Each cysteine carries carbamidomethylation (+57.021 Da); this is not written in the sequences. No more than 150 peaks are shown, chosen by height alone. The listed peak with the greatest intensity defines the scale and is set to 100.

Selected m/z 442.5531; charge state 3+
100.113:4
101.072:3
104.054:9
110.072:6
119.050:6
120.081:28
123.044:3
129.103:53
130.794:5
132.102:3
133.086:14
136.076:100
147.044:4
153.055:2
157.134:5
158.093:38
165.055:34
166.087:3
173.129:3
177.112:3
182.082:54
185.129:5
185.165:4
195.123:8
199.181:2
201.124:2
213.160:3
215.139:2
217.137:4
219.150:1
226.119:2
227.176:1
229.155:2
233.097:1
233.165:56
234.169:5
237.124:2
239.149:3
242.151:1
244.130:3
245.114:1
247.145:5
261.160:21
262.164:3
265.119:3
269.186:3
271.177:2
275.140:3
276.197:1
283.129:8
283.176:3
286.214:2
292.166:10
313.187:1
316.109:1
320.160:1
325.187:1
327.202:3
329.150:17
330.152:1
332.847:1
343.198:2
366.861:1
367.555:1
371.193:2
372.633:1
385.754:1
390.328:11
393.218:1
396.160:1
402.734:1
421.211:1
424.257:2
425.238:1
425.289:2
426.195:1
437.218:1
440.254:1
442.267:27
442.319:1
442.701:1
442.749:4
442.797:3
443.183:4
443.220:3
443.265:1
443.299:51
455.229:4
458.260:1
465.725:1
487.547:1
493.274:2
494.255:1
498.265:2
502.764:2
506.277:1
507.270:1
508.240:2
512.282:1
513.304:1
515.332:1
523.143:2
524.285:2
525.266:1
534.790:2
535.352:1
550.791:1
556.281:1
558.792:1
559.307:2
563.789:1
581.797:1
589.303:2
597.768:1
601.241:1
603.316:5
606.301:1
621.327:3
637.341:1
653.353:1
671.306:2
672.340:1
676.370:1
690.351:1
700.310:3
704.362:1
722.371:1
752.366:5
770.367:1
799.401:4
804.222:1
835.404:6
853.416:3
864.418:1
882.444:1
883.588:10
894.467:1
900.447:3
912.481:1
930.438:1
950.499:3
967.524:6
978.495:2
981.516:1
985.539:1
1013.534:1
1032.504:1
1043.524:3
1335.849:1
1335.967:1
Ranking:
- YKYTDKIMTY: confident
Monoisotopic mass: 1324.6373 Da
Precursor error: +0.1 ppm
Explained intensity: 27%
Cleavages seen: 9 of 9
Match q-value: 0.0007
Residues whose order the peaks leave open: none
What each peak is: imm M (104.054), imm Y (136.076), y1 (182.082), y2-H2O (265.119), b2-NH3 (275.140), y2 (283.129), b2 (292.166), y3-H2O (396.160), b3-H2O (437.218), b3 (455.229), int TDKI (458.260), int KYTD (508.240), b4 (556.281), b9-H2O 2+ (563.789), y9 2+ (581.797), y5-H2O (637.341), b5 (671.306), y6-H2O (752.366), b6 (799.401), y7-H2O (853.416), b7-H2O (894.467), b7 (912.481), b8 (1043.524)

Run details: Organism of origin: Homo sapiens. Enzyme: none (no digestion step). The instrument was Q Exactive HF.